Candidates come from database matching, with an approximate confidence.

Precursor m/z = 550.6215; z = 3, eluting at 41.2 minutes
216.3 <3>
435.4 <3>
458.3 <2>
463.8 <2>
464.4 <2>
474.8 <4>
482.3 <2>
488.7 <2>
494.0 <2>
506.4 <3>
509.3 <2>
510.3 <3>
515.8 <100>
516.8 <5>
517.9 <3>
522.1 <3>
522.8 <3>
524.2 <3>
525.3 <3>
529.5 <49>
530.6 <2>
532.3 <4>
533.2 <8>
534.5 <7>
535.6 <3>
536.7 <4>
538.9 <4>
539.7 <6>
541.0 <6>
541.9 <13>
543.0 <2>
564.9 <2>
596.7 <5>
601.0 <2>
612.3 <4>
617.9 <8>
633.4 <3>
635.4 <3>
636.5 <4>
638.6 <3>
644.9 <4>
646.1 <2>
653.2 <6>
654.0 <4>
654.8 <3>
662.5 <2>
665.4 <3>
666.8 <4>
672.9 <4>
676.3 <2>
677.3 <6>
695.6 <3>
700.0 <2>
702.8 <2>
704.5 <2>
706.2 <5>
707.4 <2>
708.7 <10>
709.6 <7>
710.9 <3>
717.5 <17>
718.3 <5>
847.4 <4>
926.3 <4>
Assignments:
m/z 635.4: y5
m/z 717.5: y12(2+)
m/z 216.3: b2 +SK
m/z 458.3: b4 +Q[+0.9840]L
m/z 708.7: y12-H2O(2+)
m/z 515.8: y13-H2O(3+)
Interpretation: SKQ[+0.9840]LEDELATMQKK
Match confidence: 55%
Lower-ranked matches: SKQLEDELATMQKK as its M+1 isotope (confidence 40%)
Source protein: Tropomyosin alpha-3 chain (Tpm3, P21107)
Protein's organism: Mus musculus
Precursor neutral mass: 1648.843 Da

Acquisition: Biological source: Mus musculus. The peptides result from digestion with trypsin. The mass spectrometer used was LTQ Orbitrap Elite, with CID as the fragmentation method. Fragment masses are of low resolution, good to about 0.5 m/z.